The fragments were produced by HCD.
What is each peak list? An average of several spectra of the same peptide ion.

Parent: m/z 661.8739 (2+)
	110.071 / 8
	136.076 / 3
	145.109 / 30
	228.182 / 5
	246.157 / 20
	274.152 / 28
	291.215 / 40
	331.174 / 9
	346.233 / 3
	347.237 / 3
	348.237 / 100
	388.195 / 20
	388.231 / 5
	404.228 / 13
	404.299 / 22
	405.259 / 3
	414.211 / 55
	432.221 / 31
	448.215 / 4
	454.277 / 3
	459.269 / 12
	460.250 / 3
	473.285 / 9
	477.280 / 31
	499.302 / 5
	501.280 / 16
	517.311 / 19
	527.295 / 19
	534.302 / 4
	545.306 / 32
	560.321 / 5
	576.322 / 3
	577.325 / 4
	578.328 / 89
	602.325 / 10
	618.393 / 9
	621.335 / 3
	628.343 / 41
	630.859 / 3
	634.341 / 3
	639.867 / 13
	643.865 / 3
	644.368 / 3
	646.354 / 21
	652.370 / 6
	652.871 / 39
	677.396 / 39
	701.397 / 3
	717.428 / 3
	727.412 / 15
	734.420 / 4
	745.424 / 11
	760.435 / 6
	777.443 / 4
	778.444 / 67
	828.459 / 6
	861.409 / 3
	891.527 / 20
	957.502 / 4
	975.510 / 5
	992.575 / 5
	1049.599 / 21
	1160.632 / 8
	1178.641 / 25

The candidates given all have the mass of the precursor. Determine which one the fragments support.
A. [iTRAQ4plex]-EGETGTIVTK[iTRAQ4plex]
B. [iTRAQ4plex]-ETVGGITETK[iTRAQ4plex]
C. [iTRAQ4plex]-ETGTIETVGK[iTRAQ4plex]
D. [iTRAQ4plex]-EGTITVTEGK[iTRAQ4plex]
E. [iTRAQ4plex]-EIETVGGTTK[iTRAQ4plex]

Chosen: D ([iTRAQ4plex]-EGTITVTEGK[iTRAQ4plex]).

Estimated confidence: confident
Peak assignments: tag ion 145.109; a1 246.157; b1 274.152; y1 291.215; b2 331.174; y2 348.237; a3 404.228; b3-H2O 414.211; b3 432.221; y3-H2O 459.269; y3-NH3 460.250; y3 477.280; a4 517.311; b4-H2O 527.295; b4 545.306; y4-H2O 560.321; y4 578.328; b5-H2O 628.343; b5 646.354; p-H2O++ 652.871; y5 677.396; a6 717.428; b6-H2O 727.412; b6 745.424; y6-H2O 760.435; y6 778.444; b7-H2O 828.459; y7 891.527; b8-H2O 957.502; b8 975.510; y8 992.575; y9 1049.599